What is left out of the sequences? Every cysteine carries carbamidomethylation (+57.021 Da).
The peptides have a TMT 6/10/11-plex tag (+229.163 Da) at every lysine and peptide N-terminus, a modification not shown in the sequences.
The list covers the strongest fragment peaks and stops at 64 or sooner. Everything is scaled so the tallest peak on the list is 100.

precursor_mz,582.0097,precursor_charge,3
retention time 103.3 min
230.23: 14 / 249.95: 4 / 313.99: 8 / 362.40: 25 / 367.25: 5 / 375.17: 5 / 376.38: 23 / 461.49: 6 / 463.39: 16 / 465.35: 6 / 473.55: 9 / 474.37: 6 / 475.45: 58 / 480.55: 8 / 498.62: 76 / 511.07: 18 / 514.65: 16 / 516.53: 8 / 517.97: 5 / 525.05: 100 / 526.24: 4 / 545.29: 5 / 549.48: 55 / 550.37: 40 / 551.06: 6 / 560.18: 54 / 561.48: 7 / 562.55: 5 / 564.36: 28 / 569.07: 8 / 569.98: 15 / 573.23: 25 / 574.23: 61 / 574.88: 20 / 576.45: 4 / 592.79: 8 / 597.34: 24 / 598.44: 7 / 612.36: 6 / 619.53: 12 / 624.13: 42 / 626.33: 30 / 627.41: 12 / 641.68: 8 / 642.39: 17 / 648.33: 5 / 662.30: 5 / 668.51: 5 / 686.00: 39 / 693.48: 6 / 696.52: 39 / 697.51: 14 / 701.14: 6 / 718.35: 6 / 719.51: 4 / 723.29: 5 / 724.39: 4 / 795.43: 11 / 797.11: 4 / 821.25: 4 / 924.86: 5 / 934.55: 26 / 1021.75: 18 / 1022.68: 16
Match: HMAGPPEVVVPILR
Chance of being right: 99%
PTMs: only the fixed ones
Molecular formula: C77[13C]4H135N20[15N]O19S
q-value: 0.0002
Source protein: Importin subunit alpha-2 (PAPYR_2964, A0ABQ8UQL1)
Ion assignments: 498.62: y4; 597.34: y5; 696.52: y6; 795.43: y7; 1021.75: y9; 560.18: y10++; 367.25: b1; 626.33: b4; 362.40: b5++; 475.45: b7++; 525.05: b8++; 574.23: b9++; 624.13: y12++ or b10++; 598.44: y5 isotope; 627.41: b4 isotope; 697.51: y6 isotope

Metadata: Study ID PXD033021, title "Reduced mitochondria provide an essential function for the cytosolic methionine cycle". The sample originates from Paratrimastix pyriformis. Conditions of this sample: material: cells; tmt channels: differential centrifugation subcellular fractions (LOPIT). The digest was prepared with trypsin. Precursors were fragmented using CID; instrument: Orbitrap Fusion. Fragment masses are of low resolution, good to about 0.5 m/z.